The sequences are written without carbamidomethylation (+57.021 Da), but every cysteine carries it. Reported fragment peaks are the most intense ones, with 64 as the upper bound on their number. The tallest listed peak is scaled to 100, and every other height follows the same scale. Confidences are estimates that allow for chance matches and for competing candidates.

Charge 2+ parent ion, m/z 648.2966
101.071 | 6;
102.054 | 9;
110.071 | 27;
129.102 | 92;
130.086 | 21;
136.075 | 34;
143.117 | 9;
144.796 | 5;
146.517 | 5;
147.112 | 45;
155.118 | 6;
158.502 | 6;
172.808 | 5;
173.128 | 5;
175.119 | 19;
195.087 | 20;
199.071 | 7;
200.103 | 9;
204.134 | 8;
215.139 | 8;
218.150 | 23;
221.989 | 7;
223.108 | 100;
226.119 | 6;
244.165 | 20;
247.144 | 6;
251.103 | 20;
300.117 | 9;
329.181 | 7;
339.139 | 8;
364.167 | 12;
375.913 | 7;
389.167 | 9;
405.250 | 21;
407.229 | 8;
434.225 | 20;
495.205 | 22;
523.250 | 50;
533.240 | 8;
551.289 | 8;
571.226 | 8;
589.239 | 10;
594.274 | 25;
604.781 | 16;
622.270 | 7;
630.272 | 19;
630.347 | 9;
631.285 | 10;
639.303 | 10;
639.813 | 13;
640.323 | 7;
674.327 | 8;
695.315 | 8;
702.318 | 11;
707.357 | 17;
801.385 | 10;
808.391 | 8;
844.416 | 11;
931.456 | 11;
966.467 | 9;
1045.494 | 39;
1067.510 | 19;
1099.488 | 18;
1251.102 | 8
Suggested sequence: SYGGSHIVMGCK
How sure: confident, 99%
Modifications: only the fixed ones | Precursor error: -0.9 ppm | Share of listed intensity explained: 58% | Backbone bonds with an ion: 9 of 11 | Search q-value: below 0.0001 | Observed mass: 1294.579 Da | Order taken from the database: G10-C11
Marked peaks: [(110.071, "imm(H)"), (129.102, "y1-H2O"), (130.086, "y1-NH3"), (136.075, "imm(Y)"), (147.112, "y1"), (223.108, "a2"), (251.103, "b2"), (339.139, "int(GGSH)"), (364.167, "y3"), (495.205, "y4"), (523.250, "y10++"), (571.226, "b6-H2O"), (589.239, "b6"), (594.274, "y5"), (604.781, "y11++"), (674.327, "a7"), (702.318, "b7"), (707.357, "y6"), (801.385, "b8"), (844.416, "y7"), (931.456, "y8"), (1045.494, "y10")]
Probable second peptide in the scan: KVTASIYGGENR (2+, m/z 647.84): y1 175.119, y6 695.315, y7 808.391, y9 966.467, y10 1067.510

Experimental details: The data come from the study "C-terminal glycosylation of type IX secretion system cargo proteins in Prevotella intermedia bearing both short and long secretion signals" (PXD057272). Material from Prevotella intermedia ATCC 25611 = DSM 20706 was analysed. Sample conditions: strain: ATCC 25611; medium: brain-heart infusion and tryptic soy broth with hemin, vitamin K and cysteine; time: 24 h growth. The protease here was trypsin. Mass spectrometer: Orbitrap Fusion Lumos.